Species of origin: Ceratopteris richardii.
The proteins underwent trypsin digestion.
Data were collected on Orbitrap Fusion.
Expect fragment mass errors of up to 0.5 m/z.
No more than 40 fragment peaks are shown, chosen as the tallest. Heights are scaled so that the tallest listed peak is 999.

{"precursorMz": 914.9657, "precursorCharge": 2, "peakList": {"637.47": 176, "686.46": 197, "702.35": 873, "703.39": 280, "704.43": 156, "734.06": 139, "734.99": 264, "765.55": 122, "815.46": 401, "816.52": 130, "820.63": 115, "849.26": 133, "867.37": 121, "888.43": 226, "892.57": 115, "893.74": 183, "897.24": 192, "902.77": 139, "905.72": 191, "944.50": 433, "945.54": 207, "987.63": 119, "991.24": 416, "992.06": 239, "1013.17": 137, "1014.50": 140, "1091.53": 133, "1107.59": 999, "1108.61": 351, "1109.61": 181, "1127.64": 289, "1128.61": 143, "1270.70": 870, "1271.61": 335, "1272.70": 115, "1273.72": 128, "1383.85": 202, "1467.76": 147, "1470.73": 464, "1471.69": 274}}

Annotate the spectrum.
{"y6": 702.35, "y6 13C": 703.39, "y7": 815.46, "y7 13C": 816.52, "b8-H2O": 867.37, "y8": 944.50, "y8 13C": 945.54, "b9": 1014.50, "y9": 1107.59, "y9 13C": 1108.61, "b10": 1127.64, "b10 13C": 1128.61, "y10": 1270.70, "y10 13C": 1271.61, "y11": 1383.85, "y12": 1470.73, "y12 13C": 1471.69}

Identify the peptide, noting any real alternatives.
- STGISLYYELPEESLK, very high

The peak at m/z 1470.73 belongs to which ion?
At m/z 1470.73 the ion is y12, which denotes the last 12 residues (SLYYELPEESLK), charge 1+.